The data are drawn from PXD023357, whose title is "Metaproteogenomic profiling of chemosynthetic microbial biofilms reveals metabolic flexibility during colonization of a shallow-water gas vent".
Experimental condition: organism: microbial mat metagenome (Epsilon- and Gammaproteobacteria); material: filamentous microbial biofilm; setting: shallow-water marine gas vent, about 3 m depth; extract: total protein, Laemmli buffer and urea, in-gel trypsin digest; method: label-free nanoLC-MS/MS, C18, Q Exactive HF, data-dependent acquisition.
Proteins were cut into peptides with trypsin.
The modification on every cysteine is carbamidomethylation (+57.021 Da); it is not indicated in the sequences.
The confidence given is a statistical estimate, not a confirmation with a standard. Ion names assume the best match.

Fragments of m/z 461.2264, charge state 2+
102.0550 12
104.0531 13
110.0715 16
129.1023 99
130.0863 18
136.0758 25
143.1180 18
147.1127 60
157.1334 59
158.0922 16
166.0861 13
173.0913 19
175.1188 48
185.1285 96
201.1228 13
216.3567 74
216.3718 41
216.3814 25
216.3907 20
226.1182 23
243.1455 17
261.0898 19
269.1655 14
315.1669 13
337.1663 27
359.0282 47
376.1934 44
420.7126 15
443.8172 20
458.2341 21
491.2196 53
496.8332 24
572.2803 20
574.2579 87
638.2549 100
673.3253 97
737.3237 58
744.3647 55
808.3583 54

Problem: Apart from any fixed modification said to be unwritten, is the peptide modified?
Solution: Yes, specifically oxidation on M4.

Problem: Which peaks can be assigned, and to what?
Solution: [(175.1188, "y(1)+"), (376.1934, "y(3)+"), (491.2196, "y(4)+"), (638.2549, "y(5)+"), (737.3237, "y(6)+"), (808.3583, "y(7)+"), (185.1285, "b(2)+"), (158.0922, "y(1)-NH3+"), (574.2579, "y(5)-CH4SO+"), (673.3253, "y(6)-CH4SO+"), (744.3647, "y(7)-CH4SO+"), (157.1334, "a(2)+"), (104.0531, "immonium M")]

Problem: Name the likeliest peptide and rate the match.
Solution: IAVM(+15.99)DSNR
ID confidence: secure

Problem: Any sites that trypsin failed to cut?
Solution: No missed cleavages.

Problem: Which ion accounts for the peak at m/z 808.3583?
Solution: m/z 808.3583 is assigned as y(7)+, that is, the last 7 residues (AVMDSNR), charge 1+.

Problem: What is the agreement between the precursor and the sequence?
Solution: Compared with the calculated m/z (461.2266), the error amounts to -0.3 ppm.

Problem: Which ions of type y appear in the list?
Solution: y1, y3, y4, y5, y6 and y7.